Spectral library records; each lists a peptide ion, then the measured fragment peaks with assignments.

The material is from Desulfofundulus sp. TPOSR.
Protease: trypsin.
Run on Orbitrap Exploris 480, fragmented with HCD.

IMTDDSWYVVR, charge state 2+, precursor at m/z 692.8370
-----
1272.576;20
1271.589;24 <y10>
1140.535;100 <y9>
1122.524;9 <y9-H2O>
1118.496;10
1088.524;7
1081.542;7
1040.502;18
1039.471;24
987.482;9
924.468;28 <y7>
893.474;8
886.462;11
854.449;13
853.440;8
822.399;9
809.439;31 <y6>
758.390;14
745.316;8
723.378;7
722.392;9 <y5>
721.348;10
627.793;12 <y10-NH3^2>
622.296;15
611.320;32
545.257;11
544.748;13
536.330;11 <y4>
535.744;22
500.288;8
426.728;7
398.153;12
373.259;12 <y3>
355.202;9
326.177;12
306.161;8
267.141;7
267.111;22
249.099;23
245.134;20 <b2>
227.105;14
221.105;10
217.139;85 <a2>
217.117;7
203.105;7
200.141;10
185.130;8
185.094;11
175.123;8 <y1>
175.108;17
169.134;47
166.087;41
157.134;8
157.098;10
143.082;9
136.076;19 <immonium Y>
132.103;12
130.087;15
129.103;77
120.091;7
120.081;55
110.072;12
104.054;27 <immonium M>
102.056;15
-----
Probability: 0.99